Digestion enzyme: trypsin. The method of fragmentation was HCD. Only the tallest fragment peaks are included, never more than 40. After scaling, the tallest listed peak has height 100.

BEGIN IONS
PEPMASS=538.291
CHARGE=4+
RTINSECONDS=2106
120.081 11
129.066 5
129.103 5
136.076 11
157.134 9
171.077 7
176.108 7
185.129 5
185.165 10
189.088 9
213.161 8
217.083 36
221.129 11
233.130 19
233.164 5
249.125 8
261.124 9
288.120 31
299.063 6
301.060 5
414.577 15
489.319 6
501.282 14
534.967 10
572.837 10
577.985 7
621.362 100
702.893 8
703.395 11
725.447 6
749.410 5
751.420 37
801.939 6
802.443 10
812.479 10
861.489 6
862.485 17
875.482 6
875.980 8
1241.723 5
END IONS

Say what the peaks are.
  489.319 y4+
  725.447 y6+ +HV
  812.479 y7+ +S
  572.837 y10++ +GFK
  1241.723 y11+ +P
  621.362 y11++
  414.577 y11+++
  702.893 y12++ +Y
  751.420 y13++ +P
  501.282 y13+++
  801.939 y14++ +T
  534.967 y14+++
  875.482 y15++ +F
  217.083 b2+ +TD
  288.120 b3+ +A
  189.088 a2+
  157.134 AI-CO internal
  185.129 AI internal
  221.129 FT-CO internal
  233.130 PY-CO internal
  249.125 FT internal
  261.124 PY internal
  120.081 immonium F
  136.076 immonium Y
  703.395 y12++ isotope
  802.443 y14++ isotope
  875.980 y15++ isotope

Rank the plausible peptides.
TDAIFTPYPGFKSHVKVSR (confidence 0.99)

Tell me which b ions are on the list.
b2 and b3.

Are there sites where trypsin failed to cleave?
The enzyme failed to cut after K12 and K16, giving a count of 2.

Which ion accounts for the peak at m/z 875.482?
m/z 875.482 corresponds to y15++, i.e. the last 15 residues (FTPYPGFKSHVKVSR), charge 2+.

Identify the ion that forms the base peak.
The peak at m/z 621.362 comes from y11++, that is, the last 11 residues (PGFKSHVKVSR), charge 2+.